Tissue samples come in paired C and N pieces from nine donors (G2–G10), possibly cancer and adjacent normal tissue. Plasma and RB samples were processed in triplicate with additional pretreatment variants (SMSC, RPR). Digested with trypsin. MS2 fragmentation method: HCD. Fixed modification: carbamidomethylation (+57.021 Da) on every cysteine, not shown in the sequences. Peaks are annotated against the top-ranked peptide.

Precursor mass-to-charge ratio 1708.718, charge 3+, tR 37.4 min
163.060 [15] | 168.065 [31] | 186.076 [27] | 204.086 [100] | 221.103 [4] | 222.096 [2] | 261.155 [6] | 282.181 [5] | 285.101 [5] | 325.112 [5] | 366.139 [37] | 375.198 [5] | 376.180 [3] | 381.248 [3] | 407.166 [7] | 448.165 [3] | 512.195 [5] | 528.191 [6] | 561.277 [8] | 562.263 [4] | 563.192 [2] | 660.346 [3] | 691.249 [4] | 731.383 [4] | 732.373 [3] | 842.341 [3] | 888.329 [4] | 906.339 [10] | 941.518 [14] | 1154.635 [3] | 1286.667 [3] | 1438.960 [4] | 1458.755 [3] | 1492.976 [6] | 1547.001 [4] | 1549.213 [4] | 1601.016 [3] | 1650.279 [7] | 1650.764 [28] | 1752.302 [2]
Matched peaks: none
Best match: no peptide assigned
Neutral mass: 5123.132 Da